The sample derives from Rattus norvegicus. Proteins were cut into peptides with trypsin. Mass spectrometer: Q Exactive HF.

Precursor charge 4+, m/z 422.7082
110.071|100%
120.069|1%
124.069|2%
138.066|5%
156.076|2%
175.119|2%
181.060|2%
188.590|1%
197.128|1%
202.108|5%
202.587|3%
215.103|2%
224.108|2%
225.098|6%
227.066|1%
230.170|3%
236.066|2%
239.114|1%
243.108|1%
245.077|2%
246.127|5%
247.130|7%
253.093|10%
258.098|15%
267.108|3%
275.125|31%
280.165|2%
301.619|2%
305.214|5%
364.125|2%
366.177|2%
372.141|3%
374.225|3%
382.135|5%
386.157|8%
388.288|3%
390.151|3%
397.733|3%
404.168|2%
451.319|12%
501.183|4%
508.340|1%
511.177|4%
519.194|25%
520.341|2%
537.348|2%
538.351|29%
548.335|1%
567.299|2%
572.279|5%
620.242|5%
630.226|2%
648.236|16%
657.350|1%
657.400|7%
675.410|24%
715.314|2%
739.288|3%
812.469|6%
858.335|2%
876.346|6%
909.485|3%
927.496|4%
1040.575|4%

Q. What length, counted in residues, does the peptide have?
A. It has 11 residues.

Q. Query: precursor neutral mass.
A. M = (m/z − 1.00728) × 4 = 1686.804 Da.

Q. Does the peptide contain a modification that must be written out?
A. Yes. To be listed: a TMTpro tag on K11.

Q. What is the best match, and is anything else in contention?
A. HHEDEIDHHSK(+304.21), 0.99

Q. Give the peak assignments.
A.
ion	m/z
imm. H	110.071
b2^2	138.066
b3^2	202.587
int(HS)	225.098
int(ED-H2O)	227.066
int(HE-CO)	239.114
int(ED)	245.077
a2	247.130
int(DH)	253.093
int(HE)	267.108
b2	275.125
tag ion	305.214
int(HED-H2O)	364.125
int(IDH)	366.177
int(HED)	382.135
b3-H2O	386.157
int(DHH)	390.151
y4-H2O^2	397.733
b3	404.168
y1	451.319
b4-H2O	501.183
int(HEDE)	511.177
b4	519.194
y2-H2O	520.341
y2	538.351
a5	620.242
b5-H2O	630.226
b5	648.236
y3-H2O	657.400
y3	675.410
y4	812.469
b7-H2O	858.335
b7	876.346
y5-H2O	909.485
y5	927.496
y6	1040.575

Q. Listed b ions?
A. b2, b3, b4, b5 and b7.

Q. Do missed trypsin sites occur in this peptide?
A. Missed sites: 0.

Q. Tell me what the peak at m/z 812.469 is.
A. The peak at m/z 812.469 is the ion y4, which here means the last 4 residues (HHSK), charge 1+.

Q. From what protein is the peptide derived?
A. ATPase inhibitor, mitochondrial (Atp5if1, Q03344), residues 73 to 83 (shared; other genes: 1).